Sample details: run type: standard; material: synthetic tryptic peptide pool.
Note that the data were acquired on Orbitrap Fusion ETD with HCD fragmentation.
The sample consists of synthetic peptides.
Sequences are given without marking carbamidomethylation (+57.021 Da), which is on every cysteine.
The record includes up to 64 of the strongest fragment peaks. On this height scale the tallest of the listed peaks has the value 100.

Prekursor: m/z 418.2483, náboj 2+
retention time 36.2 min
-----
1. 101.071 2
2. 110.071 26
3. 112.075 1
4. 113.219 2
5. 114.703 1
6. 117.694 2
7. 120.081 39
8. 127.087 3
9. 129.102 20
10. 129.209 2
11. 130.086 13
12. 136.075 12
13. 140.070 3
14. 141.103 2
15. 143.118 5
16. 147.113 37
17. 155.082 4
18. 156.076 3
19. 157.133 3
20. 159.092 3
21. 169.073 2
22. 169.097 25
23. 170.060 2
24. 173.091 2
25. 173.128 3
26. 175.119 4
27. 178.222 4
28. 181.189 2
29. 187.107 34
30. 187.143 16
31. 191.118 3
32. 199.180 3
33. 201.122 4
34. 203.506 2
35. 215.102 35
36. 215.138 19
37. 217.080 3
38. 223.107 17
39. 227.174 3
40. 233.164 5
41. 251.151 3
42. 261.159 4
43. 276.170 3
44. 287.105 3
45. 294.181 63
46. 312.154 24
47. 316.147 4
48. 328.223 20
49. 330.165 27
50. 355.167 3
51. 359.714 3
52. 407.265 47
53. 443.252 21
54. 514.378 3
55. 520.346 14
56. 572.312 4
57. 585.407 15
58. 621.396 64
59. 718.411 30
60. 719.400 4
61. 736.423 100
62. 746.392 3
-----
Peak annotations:
m/z 147.113: y1 +K
m/z 294.181: y2 +F
m/z 407.265: y3 +L
m/z 520.346: y4 +I
m/z 621.396: y5 +T
m/z 736.423: y6 +D
m/z 215.102: b2 +VD
m/z 316.147: b3 +T
m/z 129.102: y1-H2O
m/z 130.086: y1-NH3
m/z 276.170: y2-H2O
m/z 718.411: y6-H2O
m/z 719.400: y6-NH3
m/z 359.714: y6-H2O 2+
m/z 187.107: a2
m/z 187.143: TI-CO internal
m/z 199.180: IL-CO internal
m/z 215.138: TI internal
m/z 217.080: DT internal
m/z 227.174: IL internal
m/z 233.164: LF-CO internal
m/z 261.159: LF internal
m/z 312.154: DTI-H2O internal
m/z 328.223: TIL internal
m/z 330.165: DTI internal
m/z 443.252: DTIL internal
m/z 120.081: imm(F)
Possible identities:
#1 VDTILFK	99%
Modified residues: none | Monoisotopic mass: 834.4851 Da | Error: -3.7 ppm | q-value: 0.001 | Termini: one end was not made by the enzyme | Order taken from the database: none